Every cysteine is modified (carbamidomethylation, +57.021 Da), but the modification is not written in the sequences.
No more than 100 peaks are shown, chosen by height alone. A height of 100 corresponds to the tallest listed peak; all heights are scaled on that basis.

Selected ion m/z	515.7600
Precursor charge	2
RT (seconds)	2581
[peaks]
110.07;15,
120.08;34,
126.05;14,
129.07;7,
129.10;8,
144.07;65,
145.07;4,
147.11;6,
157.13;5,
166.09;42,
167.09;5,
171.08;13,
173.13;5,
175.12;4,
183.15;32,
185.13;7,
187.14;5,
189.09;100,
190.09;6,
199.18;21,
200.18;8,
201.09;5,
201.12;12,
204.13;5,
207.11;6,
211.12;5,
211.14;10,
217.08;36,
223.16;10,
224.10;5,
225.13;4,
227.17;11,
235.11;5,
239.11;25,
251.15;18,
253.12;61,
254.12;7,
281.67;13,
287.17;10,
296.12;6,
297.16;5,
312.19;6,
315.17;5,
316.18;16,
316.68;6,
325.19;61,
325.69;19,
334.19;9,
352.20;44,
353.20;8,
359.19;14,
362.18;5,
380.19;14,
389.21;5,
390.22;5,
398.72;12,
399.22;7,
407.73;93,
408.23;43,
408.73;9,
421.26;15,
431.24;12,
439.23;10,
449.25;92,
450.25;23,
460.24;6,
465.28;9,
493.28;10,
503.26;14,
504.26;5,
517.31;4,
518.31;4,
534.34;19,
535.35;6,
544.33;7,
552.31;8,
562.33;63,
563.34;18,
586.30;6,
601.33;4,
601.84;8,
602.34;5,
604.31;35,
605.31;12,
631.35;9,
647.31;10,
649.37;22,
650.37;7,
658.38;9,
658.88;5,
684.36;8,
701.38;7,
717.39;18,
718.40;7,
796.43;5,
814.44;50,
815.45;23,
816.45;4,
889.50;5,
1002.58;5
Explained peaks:
* 110.07 = immonium H
* 120.08 = immonium F
* 166.09 = y1
* 167.09 = y1 iso1
* 173.13 = internal-IS-CO
* 183.15 = internal-PI-CO
* 189.09 = a2
* 190.09 = a2 iso1
* 201.12 = internal-IS
* 211.12 = internal-TH-CO
* 211.14 = internal-PI
* 217.08 = b2
* 223.16 = internal-HI-CO
* 235.11 = y2-H2O
* 239.11 = internal-TH
* 251.15 = internal-HI
* 253.12 = y2
* 254.12 = y2 iso1
* 296.12 = b3-H2O
* 312.19 = internal-TPI
* 334.19 = internal-ITH-H2O
* 352.20 = internal-ITH
* 353.20 = internal-ITH iso1
* 398.72 = y7-H2O 2+
* 399.22 = y7-H2O 2+ iso1
* 407.73 = y7 2+
* 408.23 = y7 2+ iso1
* 408.73 = y7 2+ iso2
* 439.23 = internal-THIS
* 449.25 = internal-PITH
* 450.25 = internal-PITH iso1
* 465.28 = internal-ITHI
* 503.26 = y4
* 504.26 = y4 iso1
* 562.33 = internal-PITHI
* 563.34 = internal-PITHI iso1
* 586.30 = y5-H2O
* 604.31 = y5
* 605.31 = y5 iso1
* 647.31 = b6-H2O
* 649.37 = internal-PITHIS
* 650.37 = internal-PITHIS iso1
* 717.39 = y6
* 718.40 = y6 iso1
* 796.43 = y7-H2O
* 814.44 = y7
* 815.45 = y7 iso1
* 816.45 = y7 iso2
Sequences that fit:
* DTPITHISF 90%
PTMs: none
Chemical formula: C47H71N11O15
Theoretical neutral mass: 1029.5131 Da
Intensity explained: 67%
Cleavages seen: 6 of 8
Precursor neutral mass: 1029.505 Da

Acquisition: The material is from Homo sapiens. Tandem mass spectra were obtained by HCD.